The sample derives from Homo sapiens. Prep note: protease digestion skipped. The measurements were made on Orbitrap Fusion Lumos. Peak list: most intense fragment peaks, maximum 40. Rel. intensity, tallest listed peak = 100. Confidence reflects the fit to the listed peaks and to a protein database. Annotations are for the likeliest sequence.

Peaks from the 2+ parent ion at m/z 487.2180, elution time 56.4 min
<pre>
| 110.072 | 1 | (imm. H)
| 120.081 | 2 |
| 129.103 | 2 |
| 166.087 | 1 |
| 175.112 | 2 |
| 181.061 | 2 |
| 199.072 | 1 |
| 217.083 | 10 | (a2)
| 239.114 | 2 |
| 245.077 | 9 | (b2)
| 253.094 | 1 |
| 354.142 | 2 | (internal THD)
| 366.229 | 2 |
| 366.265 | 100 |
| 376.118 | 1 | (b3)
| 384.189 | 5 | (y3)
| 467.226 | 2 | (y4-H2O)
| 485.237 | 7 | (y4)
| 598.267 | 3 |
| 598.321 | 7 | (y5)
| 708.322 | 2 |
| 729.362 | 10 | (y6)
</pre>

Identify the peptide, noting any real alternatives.
1. DEMLTHDI, probability 0.98

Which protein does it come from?
EH domain-containing protein 2 (EHD2, Q9NZN4), residues 383 to 390.